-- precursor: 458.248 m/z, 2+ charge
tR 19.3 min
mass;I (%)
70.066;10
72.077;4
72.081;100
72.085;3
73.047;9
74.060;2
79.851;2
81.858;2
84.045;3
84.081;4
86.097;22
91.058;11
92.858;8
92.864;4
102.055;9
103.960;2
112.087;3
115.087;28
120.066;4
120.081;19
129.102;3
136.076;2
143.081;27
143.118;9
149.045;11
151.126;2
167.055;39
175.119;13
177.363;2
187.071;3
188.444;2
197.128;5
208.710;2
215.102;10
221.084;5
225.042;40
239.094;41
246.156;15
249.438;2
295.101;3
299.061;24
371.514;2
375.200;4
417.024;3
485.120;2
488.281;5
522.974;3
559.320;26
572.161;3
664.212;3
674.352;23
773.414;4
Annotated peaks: 175.119 is y1 +R | 246.156 is y2 +A | 375.200 is y3 +E | 488.281 is y4 +L | 559.320 is y5 +A | 674.352 is y6 +D | 773.414 is y7 +V | 143.081 is b2 +AA | 115.087 is a2 | 187.071 is internal-DA | 215.102 is internal-VD | 72.081 is immonium V | 84.045 is immonium E-H2O | 86.097 is immonium L/I | 102.055 is immonium E | 112.087 is immonium R-NH3
Potential peptides: {"AAVDALEAR": "99%"}
Mods: none | Formula: C38H66N12O14 | Precursor neutral mass: 914.481 Da

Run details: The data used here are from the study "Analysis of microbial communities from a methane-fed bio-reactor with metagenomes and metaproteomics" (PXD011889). Experimental condition: organism: bioreactor microbial community (Methylocystis, Pseudoxanthomonas, Meiothermus); treatment: methane with selenate as electron acceptor. The peptides result from digestion with trypsin. Precursors were fragmented using HCD; instrument: Q Exactive Plus.